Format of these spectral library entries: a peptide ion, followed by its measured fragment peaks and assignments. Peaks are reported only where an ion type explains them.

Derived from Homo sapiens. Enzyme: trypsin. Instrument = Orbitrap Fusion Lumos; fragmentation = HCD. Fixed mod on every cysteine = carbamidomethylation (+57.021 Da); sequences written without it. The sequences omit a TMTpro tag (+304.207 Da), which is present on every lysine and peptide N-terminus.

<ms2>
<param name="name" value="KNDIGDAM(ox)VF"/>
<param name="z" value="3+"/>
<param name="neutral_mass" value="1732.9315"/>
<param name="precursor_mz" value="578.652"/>
<mz>120.0809 166.0862 265.1545 305.2142 369.2619 426.2833 483.7966 540.3386 557.3181 568.8490 617.3564 617.8530 626.3625 652.8749 661.8809 726.3939 735.3986</mz>
<intensity>14 9 6 1 2 4 53 12 2 7 1 1 100 1 77 1 19</intensity>
<label>"imm. F" "y1" "y2" "intact tag" "b1++" "b2++" "b3++" "b4++" "precursor-CH4SO+++" "b5++" "b6-H2O++" "b6-NH3++" "b6++" "b7-H2O++" "b7++" "b8-H2O++" "b8++"</label>
</ms2>
Chance of being right: 99%